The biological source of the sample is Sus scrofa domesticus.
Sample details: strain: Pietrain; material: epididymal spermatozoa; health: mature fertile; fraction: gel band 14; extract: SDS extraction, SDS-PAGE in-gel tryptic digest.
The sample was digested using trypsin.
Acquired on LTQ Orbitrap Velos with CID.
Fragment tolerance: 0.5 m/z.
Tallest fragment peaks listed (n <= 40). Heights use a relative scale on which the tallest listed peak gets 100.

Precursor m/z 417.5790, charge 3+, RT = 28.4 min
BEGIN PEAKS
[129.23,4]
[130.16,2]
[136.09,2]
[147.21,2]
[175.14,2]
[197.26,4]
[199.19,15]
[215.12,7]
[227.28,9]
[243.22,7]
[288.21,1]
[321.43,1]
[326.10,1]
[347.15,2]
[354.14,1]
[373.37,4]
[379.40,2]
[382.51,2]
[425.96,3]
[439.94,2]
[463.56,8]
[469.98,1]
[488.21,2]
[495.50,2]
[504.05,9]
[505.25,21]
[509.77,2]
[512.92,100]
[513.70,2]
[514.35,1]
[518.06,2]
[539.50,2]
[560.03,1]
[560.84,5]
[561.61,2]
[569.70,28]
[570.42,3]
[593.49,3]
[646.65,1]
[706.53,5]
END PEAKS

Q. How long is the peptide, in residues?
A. 11 amino acid residues.

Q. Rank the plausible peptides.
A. IIVTSHNIPTR
Estimated confidence: 0.99
Not ruled out: n/a

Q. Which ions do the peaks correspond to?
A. y3 (373.37) | y8(2+) (463.56) | y9(2+) (512.92) | y10(2+) (569.70) | b2 (227.28) | b8(2+) (439.94) | y9-H2O(2+) (504.05) | a2 (199.19)